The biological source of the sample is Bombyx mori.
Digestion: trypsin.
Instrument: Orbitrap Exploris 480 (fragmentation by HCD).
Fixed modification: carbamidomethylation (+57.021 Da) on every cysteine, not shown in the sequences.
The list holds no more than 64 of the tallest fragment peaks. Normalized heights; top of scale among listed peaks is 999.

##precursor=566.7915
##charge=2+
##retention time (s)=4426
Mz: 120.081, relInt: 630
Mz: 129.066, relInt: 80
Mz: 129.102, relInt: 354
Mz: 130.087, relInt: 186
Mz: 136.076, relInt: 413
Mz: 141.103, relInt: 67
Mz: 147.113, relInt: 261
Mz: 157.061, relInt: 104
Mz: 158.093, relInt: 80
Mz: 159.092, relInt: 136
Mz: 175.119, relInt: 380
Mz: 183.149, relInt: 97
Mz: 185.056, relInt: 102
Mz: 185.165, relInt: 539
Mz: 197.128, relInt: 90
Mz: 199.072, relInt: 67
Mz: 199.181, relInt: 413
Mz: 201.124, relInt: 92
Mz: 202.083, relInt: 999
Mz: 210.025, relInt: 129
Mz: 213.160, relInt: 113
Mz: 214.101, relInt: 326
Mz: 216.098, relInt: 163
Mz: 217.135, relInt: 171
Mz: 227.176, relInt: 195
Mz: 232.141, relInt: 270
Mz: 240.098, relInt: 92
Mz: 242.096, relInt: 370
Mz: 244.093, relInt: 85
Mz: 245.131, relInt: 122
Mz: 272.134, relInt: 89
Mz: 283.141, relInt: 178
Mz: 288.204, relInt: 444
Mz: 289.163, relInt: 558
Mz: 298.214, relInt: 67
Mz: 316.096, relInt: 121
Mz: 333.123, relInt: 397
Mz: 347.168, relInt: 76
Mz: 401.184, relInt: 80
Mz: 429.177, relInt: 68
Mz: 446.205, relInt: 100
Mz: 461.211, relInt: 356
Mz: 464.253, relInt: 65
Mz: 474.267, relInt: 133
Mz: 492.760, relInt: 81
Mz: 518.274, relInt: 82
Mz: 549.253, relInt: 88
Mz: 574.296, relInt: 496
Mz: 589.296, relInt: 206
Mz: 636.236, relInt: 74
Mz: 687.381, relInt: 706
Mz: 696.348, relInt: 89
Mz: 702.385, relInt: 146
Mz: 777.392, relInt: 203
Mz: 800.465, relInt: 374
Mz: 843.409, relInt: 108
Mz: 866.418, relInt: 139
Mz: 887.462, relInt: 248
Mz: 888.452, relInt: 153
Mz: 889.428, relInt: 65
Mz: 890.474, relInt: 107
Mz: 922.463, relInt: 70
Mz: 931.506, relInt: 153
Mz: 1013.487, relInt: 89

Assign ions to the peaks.
y1 (175.119) | y2 (289.163) | y4 (461.211) | y5 (574.296) | y6 (687.381) | y7 (800.465) | y8 (931.506) | b2 (202.083) | b3 (333.123) | b4 (446.205) | y1-17 (158.093) | y2-17 (272.134) | b2-17 (185.056) | b3-17 (316.096) | b4-17 (429.177)

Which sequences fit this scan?
SNMLLIGDNR - 99%

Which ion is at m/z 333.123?
The m/z 333.123 peak is b3, meaning the first 3 residues (SNM), charge 1+.

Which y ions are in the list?
y1, y2, y4, y5, y6, y7 and y8.